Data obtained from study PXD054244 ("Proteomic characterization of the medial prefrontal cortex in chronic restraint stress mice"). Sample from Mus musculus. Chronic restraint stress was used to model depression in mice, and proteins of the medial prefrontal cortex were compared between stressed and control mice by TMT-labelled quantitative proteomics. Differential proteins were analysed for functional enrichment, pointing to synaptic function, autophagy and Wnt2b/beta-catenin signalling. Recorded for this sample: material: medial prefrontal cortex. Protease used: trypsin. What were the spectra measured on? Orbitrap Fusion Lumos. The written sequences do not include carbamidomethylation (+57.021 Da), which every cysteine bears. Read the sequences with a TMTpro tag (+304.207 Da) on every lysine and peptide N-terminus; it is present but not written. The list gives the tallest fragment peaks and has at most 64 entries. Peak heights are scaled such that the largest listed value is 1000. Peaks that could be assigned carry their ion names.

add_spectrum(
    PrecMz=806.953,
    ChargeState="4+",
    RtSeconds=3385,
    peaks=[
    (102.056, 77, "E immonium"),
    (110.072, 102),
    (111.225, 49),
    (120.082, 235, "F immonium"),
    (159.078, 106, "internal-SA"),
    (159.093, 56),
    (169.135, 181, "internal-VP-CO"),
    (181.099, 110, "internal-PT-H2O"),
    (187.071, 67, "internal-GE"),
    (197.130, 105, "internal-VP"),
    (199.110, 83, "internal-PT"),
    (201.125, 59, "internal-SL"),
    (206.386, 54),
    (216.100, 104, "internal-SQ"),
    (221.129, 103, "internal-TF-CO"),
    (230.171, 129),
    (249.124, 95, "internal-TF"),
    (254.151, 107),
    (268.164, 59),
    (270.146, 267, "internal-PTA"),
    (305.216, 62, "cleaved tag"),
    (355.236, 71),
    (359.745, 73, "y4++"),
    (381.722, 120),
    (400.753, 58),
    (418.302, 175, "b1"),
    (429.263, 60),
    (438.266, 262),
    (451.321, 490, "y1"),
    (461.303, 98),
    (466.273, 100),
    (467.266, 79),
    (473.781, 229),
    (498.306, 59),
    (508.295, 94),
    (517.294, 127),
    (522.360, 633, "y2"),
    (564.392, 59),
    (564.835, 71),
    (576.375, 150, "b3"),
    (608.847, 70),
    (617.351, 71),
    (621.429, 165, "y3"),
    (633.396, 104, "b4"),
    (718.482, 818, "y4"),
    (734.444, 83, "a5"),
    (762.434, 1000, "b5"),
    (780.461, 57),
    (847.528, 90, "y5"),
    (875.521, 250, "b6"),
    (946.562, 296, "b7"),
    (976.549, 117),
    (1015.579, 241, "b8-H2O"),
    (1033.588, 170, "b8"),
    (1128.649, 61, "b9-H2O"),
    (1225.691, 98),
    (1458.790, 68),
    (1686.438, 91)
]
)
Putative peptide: LSAGELASLSASQVPTALTFEEPVAK
Confidence: 99%
Other contenders: -
Mods: only the fixed ones | Elemental formula: C132[13C]14H240N30[15N]4O46 | Calculated mass: 3223.7837 Da